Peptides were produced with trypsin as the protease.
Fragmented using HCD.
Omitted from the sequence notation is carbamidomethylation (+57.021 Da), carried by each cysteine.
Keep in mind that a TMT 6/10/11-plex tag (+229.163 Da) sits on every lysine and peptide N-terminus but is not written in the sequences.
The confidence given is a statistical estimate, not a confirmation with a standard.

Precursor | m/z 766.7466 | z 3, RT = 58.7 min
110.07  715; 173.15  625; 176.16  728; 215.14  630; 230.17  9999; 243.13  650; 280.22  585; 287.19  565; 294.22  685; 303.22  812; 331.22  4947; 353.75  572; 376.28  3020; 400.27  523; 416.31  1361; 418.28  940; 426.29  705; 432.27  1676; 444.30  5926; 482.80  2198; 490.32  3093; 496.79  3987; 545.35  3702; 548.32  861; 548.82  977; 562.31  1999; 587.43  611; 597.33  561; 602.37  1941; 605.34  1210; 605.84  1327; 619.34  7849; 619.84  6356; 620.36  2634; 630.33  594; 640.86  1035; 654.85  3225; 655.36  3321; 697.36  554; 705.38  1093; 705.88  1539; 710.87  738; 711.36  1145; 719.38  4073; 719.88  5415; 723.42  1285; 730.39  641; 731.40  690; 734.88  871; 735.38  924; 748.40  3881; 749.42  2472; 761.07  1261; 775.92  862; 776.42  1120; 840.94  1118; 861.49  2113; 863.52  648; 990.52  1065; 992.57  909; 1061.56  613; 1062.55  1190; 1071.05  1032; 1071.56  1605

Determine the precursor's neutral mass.
Neutral mass = 3 × (m/z − 1.00728) = 2297.218 Da.

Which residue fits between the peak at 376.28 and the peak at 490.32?
The observed gap, 114.04, agrees with the residue mass of asparagine (N), 114.04.

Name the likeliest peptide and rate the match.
{"KFEEMNAELEENK": "very high"}

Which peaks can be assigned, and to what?
230.17: whole tag | 294.22: b(1)++ | 376.28: y(1) | 432.27: b(3)++ | 490.32: y(2) | 496.79: b(4)++ | 562.31: b(5)++ | 587.43: b(1) | 654.85: b(7)++ | 655.36: b(7)++ M+1 | 710.87: b(8)-NH3++ | 711.36: b(8)-NH3++ M+1 | 719.38: b(8)++ | 719.88: b(8)++ M+1 | 730.39: y(4)-H2O | 748.40: y(4) | 761.07: p-NH3+++ | 775.92: b(9)++ | 776.42: b(9)++ M+1 | 861.49: y(5) | 990.52: y(6) | 1061.56: y(7)

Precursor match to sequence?
Compared with the calculated m/z (766.7467), the error amounts to -0.1 ppm.

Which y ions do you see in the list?
y1, y2, y4, y5, y6 and y7.